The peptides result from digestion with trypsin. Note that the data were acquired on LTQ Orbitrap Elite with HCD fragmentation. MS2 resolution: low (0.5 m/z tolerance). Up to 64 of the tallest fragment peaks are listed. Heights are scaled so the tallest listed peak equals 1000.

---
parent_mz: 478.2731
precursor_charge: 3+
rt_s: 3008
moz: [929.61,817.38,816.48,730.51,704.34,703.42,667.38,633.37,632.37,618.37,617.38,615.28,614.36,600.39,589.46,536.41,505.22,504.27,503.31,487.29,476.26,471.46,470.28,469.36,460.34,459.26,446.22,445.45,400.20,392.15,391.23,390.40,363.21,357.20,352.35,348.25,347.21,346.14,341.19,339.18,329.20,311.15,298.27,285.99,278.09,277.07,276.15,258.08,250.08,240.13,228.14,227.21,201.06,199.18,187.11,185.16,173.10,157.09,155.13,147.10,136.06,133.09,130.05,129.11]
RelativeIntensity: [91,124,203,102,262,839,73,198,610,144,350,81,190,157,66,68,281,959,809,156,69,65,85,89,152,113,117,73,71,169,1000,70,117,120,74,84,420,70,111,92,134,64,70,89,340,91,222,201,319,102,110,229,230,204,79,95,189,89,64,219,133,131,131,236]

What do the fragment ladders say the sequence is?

Given a precursor m/z of 478.2731 and a charge of 3+, the neutral mass equals 1431.797 Da.

Reading from the C-terminal end, the y series starts at water plus a proton (19.018):
y1 147.10: +128.08 = K/Q
y2 276.15: +129.05 = E
y3 347.21: +71.06 = A
y4 446.22: +99.01 = V
y5 503.31: +57.09 = G
y6 632.37: +129.06 = E
y7 703.42: +71.05 = A
y8 816.48: +113.06 = L/I
y9 929.61: +113.13 = L/I
Step from the last y ion to MH+: 503.19 = a gap, left open

For the b series, read from the N-terminus and start from a proton (1.007):
b2 278.09: +277.08 = a gap (could be N + Y, in either order)
b3 391.23: +113.14 = L/I
b4 504.27: +113.04 = L/I
b5 617.38: +113.11 = L/I
b6 730.51: +113.13 = L/I

These steps get as far as <277.08>LLLLAEGVAE(K/Q), leaving the gaps open. Any L could be I.

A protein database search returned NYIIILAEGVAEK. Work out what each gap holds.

NY weighs 277.106, for the gap of 277.08.
Peptide mass: 1431.797 Da (calculated).

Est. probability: 0.99
Fragment matches: y1-H2O at 129.11, imm(Y) at 136.06, y1 at 147.10, a2 at 250.08, y2 at 276.15, b2 at 278.09, y3-H2O at 329.20, y3 at 347.21, y7++ at 352.35, a3 at 363.21, b3 at 391.23, b3 isotope at 392.15, y4 at 446.22, a4 at 476.26, b4-NH3 at 487.29, y5 at 503.31, b4 at 504.27, b4 isotope at 505.22, a5 at 589.46, b5-NH3 at 600.39, y6-H2O at 614.36, y6-H2O isotope at 615.28, b5 at 617.38, b5 isotope at 618.37, y6 at 632.37, y6 isotope at 633.37, y7 at 703.42, y7 isotope at 704.34, b6 at 730.51, y8 at 816.48, y8 isotope at 817.38, y9 at 929.61